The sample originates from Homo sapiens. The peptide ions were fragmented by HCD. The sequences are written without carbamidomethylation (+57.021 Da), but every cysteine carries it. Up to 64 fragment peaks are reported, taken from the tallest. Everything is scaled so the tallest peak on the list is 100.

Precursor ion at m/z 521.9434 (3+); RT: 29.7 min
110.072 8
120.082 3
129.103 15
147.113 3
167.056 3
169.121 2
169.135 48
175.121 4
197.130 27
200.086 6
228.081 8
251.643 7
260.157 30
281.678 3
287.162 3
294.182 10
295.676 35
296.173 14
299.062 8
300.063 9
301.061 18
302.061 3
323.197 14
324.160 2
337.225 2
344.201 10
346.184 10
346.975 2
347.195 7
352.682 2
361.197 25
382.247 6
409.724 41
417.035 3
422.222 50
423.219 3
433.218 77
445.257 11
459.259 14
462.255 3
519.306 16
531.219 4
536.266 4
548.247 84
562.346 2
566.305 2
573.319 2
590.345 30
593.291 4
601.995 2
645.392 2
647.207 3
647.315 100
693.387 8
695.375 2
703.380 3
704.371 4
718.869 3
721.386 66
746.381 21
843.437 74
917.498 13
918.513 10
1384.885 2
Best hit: KGPVHAMPVVDSGNR
Reliability: near certain
Molecular formula: C66H110N22O20S
Error: +6.1 ppm
Explained intensity: 80%
Bond coverage: 10 of 14
Protein's organism: Homo sapiens
Precursor neutral mass: 1562.808 Da
Annotated peaks:
- 110.072: immonium H
- 169.135: PV-CO internal
- 175.121: y1
- 197.130: PV internal
- 251.643: b5-NH3 2+
- 260.157: b5 2+
- 287.162: b6-NH3 2+
- 295.676: b6 2+
- 324.160: y6 2+
- 346.184: y3
- 352.682: b7-NH3 2+
- 361.197: b7 2+
- 382.247: b4
- 409.724: b8 2+
- 422.222: y8 2+
- 433.218: y4
- 459.259: b9 2+
- 519.306: b5
- 531.219: y5-NH3
- 536.266: PVHAM internal
- 548.247: y5
- 562.346: a6
- 566.305: b11 2+
- 573.319: b6-NH3
- 590.345: b6
- 647.315: y6
- 693.387: a7
- 703.380: b7-H2O
- 721.386: b7
- 746.381: y7
- 843.437: y8